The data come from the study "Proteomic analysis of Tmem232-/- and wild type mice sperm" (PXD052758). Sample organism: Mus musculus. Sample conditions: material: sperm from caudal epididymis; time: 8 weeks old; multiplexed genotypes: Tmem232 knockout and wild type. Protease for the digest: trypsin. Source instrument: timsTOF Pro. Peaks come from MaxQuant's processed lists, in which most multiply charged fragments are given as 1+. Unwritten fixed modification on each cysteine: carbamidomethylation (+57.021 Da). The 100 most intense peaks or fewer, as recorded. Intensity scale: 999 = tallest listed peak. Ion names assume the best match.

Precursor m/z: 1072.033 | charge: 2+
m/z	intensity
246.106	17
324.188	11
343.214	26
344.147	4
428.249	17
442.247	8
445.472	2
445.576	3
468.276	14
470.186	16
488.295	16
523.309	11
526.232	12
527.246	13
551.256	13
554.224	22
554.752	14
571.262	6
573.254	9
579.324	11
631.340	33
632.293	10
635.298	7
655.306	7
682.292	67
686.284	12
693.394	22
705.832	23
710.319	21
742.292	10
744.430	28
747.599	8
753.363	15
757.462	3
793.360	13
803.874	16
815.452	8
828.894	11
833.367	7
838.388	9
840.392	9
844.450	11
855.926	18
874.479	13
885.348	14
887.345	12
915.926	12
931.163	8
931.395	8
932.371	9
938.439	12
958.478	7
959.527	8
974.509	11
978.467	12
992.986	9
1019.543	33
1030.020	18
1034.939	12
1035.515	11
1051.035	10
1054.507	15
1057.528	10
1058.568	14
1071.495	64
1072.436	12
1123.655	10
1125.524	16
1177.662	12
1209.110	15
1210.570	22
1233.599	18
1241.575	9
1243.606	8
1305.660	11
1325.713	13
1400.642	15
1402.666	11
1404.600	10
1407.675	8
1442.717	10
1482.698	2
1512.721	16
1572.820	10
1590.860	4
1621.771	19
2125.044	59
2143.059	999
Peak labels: y7 = 631.340, y8 = 744.430, y12 = 1305.660, b6 = 554.224, b7 = 682.292, b9 = 838.388, b14 = 1512.721, b16++ = 828.894, y15-NH3 = 1572.820, a6 = 526.232, precursor = 2143.059
Candidate sequences:
- SSNAGHQGVWVFEIGSPATAK [90%]
Modified residues: none
Elemental formula: C95H143N27O30
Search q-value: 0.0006
Source protein: Nidogen-1 (Nid1, P10493)
Taxon: Mus musculus
Neutral mass: 2142.051 Da